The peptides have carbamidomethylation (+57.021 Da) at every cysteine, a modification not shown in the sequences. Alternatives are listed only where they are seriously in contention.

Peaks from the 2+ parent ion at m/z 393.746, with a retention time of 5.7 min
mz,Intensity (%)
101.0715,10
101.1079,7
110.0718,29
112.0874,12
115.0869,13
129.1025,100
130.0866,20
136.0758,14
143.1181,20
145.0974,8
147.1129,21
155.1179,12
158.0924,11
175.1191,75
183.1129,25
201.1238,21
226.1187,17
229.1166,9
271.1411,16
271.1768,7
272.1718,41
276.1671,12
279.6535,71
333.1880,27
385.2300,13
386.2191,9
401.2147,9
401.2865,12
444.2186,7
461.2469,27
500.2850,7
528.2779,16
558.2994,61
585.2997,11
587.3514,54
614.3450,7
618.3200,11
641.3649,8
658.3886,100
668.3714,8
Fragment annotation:
m/z 101.1079: a(1)
m/z 112.0874: imm(R-NH3)
m/z 158.0924: y(1)-NH3
m/z 175.1191: y(1)
m/z 183.1129: b(2)-NH3
m/z 271.1768: y(2)-NH3
m/z 385.2300: prec-NH3++
m/z 401.2865: y(3)
m/z 587.3514: y(5)
m/z 641.3649: y(6)-NH3
m/z 658.3886: y(6)
Ranking:
1. KAGEILR 98%
Modifications: none; Molecular formula: C34H63N11O10; Monoisotopic mass: 785.4759 Da; Residues the ladder does not order: G3-E4

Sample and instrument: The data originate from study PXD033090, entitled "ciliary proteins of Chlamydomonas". The sample was taken from Chlamydomonas reinhardtii. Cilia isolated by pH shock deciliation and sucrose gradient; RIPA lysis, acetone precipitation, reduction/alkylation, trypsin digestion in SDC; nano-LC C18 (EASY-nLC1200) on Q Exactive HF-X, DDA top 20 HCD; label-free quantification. Experimental condition: strain: 21gr (CC-1690, mt+); genotype: wild type; material: cilia. Protein cleavage by trypsin. Fragmentation = HCD.